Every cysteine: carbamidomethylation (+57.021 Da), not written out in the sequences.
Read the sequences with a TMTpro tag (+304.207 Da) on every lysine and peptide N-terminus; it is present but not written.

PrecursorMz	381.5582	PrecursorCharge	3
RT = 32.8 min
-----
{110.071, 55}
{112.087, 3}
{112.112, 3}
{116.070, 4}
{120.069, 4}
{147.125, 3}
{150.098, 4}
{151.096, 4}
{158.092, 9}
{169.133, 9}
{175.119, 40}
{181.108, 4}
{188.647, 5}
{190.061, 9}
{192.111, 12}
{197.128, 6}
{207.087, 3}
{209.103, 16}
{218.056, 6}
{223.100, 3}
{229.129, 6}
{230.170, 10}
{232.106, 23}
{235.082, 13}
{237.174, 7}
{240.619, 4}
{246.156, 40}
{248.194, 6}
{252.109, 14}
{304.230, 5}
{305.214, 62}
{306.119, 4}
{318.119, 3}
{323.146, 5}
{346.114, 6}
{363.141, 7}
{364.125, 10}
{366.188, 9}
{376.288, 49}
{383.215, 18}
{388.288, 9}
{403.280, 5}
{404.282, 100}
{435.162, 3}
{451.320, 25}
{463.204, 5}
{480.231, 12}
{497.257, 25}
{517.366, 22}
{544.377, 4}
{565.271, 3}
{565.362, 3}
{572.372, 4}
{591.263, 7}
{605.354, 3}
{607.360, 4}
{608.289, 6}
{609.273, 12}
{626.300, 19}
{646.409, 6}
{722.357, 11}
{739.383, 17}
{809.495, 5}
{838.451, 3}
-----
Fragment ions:
immonium H: 110.071
immonium R-NH3: 112.087
y1-NH3+: 158.092
y1+: 175.119
internal HA-CO: 181.108
y3++: 192.111
internal HA: 209.103
y2-NH3+: 229.129
y4-NH3++: 240.619
y2+: 246.156
internal NH: 252.109
tag ion: 305.214
internal NHA: 323.146
y3-NH3+: 366.188
a1+: 376.288
y3+: 383.215
b1+: 404.282
y4-NH3+: 480.231
y4+: 497.257
b2+: 517.366
y5-H2O+: 608.289
y5-NH3+: 609.273
y5+: 626.300
b3+: 646.409
y6-NH3+: 722.357
y6+: 739.383
Peptide: VLENHAR
Conf.: high
Modified residues: only the fixed ones
Calculated monoisotopic mass: 1141.6528 Da
Share of listed intensity explained: 70%
Backbone bonds with an ion: 6 of 6
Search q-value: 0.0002
From protein: Protein transport protein Sec31A (Sec31a, Q3UPL0)
Protein's organism: Mus musculus
Observed mass: 1141.653 Da

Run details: The biological material was derived from Mus musculus. The sample was digested using trypsin. MS/MS acquired on Orbitrap Fusion Lumos.